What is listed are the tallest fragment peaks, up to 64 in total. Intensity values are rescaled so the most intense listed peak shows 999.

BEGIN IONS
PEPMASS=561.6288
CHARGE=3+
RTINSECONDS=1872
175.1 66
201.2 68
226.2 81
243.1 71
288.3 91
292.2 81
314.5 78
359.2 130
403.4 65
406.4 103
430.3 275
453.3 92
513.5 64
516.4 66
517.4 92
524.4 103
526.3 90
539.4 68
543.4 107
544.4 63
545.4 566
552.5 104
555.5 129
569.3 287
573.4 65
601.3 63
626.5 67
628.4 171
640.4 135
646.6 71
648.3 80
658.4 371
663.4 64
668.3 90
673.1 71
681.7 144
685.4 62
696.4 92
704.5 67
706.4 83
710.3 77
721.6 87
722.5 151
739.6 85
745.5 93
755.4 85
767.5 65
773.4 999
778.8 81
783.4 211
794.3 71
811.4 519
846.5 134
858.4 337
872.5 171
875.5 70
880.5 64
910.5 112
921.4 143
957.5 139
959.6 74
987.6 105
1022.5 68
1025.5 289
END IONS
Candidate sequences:
1. NKPLAD[+57.0215]DVDLDAIAR | 0.80
2. NKPLADD[+57.0215]VDLDAIAR | 0.10
The site of the modification is ambiguous.
Peak assignments (first sequence): 175.1 y1; 226.2 b2-NH3; 243.1 b2; 359.2 y3; 406.4 b7++; 430.3 y4; 453.3 b4; 513.5 b9++; 524.4 b5; 545.4 y5; 640.4 y6-H2O; 658.4 y6; 696.4 b6; 773.4 y7; 811.4 b7; 872.5 y8; 910.5 b8; 987.6 y9; 1025.5 b9

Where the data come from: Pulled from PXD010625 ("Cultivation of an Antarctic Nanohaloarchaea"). Recorded for this sample: run type: fraction series; organism: Candidatus Nanohaloarchaeum antarcticus with Halorubrum lacusprofundi (enrichment co-culture); material: cells (whole cell protein extract); extract: SDS-PAGE gel slice, in-gel trypsin digest; fraction: gel slice 95-175 kDa. Peptides were produced with trypsin as the protease. The data come from Orbitrap Fusion Lumos. The fragment scans are low resolution (about ±0.5 m/z).